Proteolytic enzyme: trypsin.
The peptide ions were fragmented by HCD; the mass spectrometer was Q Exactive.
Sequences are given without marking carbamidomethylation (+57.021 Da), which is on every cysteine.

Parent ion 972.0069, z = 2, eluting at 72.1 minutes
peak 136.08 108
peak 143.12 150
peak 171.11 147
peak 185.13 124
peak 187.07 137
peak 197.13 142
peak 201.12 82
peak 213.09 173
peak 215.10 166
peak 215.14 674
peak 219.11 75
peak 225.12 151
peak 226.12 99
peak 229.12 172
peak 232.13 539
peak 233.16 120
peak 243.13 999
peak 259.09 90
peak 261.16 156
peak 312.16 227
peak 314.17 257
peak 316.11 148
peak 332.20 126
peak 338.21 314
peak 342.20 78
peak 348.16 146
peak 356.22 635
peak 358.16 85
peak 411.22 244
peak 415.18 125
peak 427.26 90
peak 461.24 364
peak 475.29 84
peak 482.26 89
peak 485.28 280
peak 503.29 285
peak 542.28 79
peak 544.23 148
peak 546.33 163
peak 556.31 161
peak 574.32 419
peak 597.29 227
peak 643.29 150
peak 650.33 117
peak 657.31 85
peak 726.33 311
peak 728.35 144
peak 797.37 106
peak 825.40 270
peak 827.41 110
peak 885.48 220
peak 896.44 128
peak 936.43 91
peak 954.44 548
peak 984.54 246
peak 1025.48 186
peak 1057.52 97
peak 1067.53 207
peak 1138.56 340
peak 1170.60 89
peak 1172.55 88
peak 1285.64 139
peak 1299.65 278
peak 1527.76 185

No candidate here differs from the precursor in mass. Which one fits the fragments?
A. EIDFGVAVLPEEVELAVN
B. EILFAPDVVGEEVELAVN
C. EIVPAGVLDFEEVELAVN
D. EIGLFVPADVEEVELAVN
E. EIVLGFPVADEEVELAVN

Answer: B

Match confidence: 0.99
Assigned peaks: y2 (232.13); b2 (243.13); b3 (356.22); b4 (503.29); b5 (574.32); b8 (885.48); b9 (984.54); b11 (1170.60); b12 (1299.65); b14 (1527.76); y2-NH3 (215.10); b2-H2O (225.12); b3-H2O (338.21); b4-H2O (485.28); b5-H2O (556.31); a2 (215.14); a4 (475.29); a5 (546.33); internal AV-CO (143.12); internal AV (171.11); internal LA (185.13); internal GE (187.07); internal EV-CO (201.12); internal PD (213.09); internal FA (219.11); internal EV (229.12); internal LF-CO (233.16); internal EE (259.09); internal LF (261.16); internal PDV (312.16); internal DVV (314.17); internal GEE (316.11); internal LFA (332.20); internal VEL (342.20); internal EEV (358.16); internal PDVV (411.22); internal VGEE (415.18); internal PDVVGE (597.29)